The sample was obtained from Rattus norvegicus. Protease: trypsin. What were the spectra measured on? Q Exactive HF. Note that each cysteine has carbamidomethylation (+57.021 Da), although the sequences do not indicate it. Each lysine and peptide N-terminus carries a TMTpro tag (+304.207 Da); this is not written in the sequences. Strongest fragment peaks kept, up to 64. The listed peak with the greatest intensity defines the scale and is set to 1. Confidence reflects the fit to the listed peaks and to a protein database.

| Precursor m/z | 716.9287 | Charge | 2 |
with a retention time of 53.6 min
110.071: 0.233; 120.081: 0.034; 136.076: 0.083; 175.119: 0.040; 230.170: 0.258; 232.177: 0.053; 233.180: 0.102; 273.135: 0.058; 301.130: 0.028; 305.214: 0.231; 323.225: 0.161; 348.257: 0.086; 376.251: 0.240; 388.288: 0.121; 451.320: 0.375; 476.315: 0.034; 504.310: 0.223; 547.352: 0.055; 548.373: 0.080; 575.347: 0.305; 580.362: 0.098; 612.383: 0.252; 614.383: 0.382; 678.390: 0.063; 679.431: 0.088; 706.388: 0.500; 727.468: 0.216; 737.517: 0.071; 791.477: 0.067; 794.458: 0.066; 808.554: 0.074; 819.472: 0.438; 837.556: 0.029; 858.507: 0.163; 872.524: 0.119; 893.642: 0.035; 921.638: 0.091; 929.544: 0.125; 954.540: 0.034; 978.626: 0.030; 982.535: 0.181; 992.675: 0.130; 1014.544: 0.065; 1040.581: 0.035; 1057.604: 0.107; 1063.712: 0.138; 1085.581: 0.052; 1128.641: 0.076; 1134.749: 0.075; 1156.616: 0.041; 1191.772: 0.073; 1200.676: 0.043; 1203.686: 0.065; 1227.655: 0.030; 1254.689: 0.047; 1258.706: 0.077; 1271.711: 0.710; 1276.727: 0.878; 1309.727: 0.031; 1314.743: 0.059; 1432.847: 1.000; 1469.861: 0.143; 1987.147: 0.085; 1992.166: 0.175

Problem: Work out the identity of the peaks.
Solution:
136.076: immonium Y
305.214: cleaved tag
348.257: a1+
376.251: b1+
451.320: y1+
476.315: a2+
504.310: b2+
547.352: a3+
575.347: b3+
614.383: y2+
678.390: a4+
706.388: b4+
727.468: y3+
791.477: a5+
819.472: b5+
858.507: y4+
929.544: y5+
954.540: a6+
982.535: b6+
1040.581: y6-NH3+
1057.604: y6+
1432.847: precursor+

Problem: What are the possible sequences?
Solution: AQAMIYK
P(correct): 99%
Close rivals: none found